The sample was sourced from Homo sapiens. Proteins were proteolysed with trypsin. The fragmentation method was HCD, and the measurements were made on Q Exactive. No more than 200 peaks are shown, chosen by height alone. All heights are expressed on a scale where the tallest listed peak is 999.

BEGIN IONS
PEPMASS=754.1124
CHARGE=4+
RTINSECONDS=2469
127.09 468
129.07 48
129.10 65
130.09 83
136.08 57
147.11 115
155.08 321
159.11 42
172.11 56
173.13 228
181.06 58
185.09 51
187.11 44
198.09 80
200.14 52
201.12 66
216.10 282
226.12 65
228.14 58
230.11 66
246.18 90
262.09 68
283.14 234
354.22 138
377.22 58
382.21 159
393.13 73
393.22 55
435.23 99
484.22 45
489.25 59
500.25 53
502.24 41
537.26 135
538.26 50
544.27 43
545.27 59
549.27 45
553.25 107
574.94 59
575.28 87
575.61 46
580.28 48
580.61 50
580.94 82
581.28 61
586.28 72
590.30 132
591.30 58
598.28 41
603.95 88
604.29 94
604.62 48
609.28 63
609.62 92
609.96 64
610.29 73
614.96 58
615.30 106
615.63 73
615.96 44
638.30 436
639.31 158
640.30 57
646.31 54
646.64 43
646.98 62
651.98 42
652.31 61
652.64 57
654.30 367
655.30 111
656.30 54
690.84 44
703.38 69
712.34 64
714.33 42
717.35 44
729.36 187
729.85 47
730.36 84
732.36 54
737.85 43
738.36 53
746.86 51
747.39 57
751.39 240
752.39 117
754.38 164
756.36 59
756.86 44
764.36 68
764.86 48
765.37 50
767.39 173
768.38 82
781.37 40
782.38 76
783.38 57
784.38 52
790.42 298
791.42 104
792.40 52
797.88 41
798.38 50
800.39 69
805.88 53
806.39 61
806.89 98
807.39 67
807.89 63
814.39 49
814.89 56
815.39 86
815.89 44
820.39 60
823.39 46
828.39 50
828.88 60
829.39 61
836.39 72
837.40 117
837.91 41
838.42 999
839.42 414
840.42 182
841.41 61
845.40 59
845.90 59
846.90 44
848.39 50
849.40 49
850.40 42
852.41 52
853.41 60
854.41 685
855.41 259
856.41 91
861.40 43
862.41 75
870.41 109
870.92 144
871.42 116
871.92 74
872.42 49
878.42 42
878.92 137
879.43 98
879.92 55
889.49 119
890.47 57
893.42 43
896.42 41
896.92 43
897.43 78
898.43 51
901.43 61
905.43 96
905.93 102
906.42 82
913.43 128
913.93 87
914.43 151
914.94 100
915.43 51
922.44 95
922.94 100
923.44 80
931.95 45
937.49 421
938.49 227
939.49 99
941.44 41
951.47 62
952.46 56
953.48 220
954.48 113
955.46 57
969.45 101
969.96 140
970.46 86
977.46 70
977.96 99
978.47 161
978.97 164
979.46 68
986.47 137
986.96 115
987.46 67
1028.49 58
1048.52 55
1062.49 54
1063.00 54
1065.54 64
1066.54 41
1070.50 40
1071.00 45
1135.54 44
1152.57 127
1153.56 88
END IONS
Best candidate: GPQVYTM[+15.9949]APPK[+57.0215]EEMTQSQVSITC[+57.0215]MVK (confidence 40%) / GPQVYTM[+15.9949]APPKEEM[+57.0215]TQSQVSITC[+57.0215]MVK (confidence 10%) / GPQVYTM[+15.9949]APPKE[+57.0215]EMTQSQVSITC[+57.0215]MVK (confidence 10%) / GPQVYTM[+15.9949]APPKEE[+57.0215]MTQSQVSITC[+57.0215]MVK (confidence 10%) / something unlisted (confidence 30%)
Positional isomers that this scan does not fully resolve.
Measured neutral mass: 3012.420 Da
Identified fragments under the best match: 838.42 y7, 127.09 a2, 638.30 y5, 937.49 y8, 839.42 y7 13C, 155.08 b2, 751.39 y6, 283.14 b3, 938.49 y8 13C, 729.36 b7-64, 840.42 y7 13C2, 978.97 y16^2+ 13C, 978.47 y16^2+, 382.21 b4, 639.31 y5 13C, 969.96 y16-17^2+, 354.22 a4, 537.26 y4, 1152.57 y10, 752.39 y6 13C, 147.11 y1, 969.45 y16-18^2+, 939.49 y8 13C2, 246.18 y2, 970.46 y16-17^2+ 13C, 130.09 y1-17, 393.13 int. TC[+57.0215]M, 979.46 y16^2+ 13C2, 129.10 y1-18, 1065.54 y9, 545.27 b5, 377.22 y3, 136.08 immonium Y, 1048.52 y9-17, 538.26 y4 13C, 1135.54 y10-17, 717.35 y18^3+, 1066.54 y9 13C